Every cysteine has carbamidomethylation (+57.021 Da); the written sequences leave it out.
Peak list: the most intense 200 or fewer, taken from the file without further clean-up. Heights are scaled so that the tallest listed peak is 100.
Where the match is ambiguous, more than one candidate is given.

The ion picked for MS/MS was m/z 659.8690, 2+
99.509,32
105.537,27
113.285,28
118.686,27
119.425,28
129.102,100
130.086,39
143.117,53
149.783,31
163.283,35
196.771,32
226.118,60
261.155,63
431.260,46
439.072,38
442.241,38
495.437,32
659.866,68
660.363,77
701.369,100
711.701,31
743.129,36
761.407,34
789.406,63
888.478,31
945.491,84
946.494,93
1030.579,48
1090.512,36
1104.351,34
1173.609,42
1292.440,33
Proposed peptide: GIRYPMAVGLNK [90%]
Formula: C59H99N17O15S
Calculated mass: 1317.7227 Da
Intensity explained: 49%
Backbone bonds with an ion: 4 of 11
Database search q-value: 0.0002
Protein's organism: Sparus aurata
Precursor neutral mass: 1317.723 Da
Ions assigned:
| m/z | ion |
|---|---|
| 261.155 | y2 |
| 431.260 | y4 |
| 789.406 | b7 |
| 888.478 | b8 |
| 945.491 | b9 |
| 129.102 | y1-18 |
| 130.086 | y1-17 |
| 143.117 | a2 |
| 761.407 | a7 |
| 659.866 | precursor^2 |
| 660.363 | precursor^2 M+1 |
| 946.494 | b9 M+1 |

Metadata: The sample was prepared from Sparus aurata. Conditions of this sample: material: liver; trial: overcrowding; time: 54 days. Protein cleavage by trypsin. For these measurements the instrument was Q Exactive.